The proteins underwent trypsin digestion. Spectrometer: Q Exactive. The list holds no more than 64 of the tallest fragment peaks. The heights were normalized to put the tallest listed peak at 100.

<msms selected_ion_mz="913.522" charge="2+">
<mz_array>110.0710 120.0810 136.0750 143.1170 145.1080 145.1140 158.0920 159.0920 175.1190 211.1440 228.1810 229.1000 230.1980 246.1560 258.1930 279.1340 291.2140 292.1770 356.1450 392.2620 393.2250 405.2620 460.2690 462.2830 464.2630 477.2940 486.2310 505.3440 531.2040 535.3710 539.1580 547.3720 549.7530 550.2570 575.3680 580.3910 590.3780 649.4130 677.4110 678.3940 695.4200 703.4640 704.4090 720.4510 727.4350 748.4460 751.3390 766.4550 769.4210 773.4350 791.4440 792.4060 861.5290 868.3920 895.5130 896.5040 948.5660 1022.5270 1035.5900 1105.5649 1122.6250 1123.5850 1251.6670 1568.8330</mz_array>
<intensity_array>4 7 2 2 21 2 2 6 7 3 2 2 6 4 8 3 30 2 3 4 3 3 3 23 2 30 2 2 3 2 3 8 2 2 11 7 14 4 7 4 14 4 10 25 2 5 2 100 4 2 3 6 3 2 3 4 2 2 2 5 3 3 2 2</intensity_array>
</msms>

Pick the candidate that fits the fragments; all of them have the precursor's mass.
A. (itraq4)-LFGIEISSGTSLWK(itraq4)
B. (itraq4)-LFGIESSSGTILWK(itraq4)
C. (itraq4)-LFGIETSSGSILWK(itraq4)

The answer is B. Compare the matched b and y ions: 12 for A, 18 for B and 13 for C.

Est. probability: 0.99
Matched peaks: 291.2140 y1 | 477.2940 y2 | 590.3780 y3 | 703.4640 y4 | 861.5290 y6 | 948.5660 y7 | 1035.5900 y8 | 1122.6250 y9 | 1251.6670 y10 | 1568.8330 y13 | 258.1930 b1 | 405.2620 b2 | 462.2830 b3 | 575.3680 b4 | 704.4090 b5 | 791.4440 b6 | 1022.5270 b9 | 1123.5850 b10 | 460.2690 y2-NH3 | 773.4350 b6-H2O | 1105.5649 b10-H2O | 230.1980 a1 | 547.3720 a4 | 120.0810 immonium F | 159.0920 immonium W | 145.1080 intact tag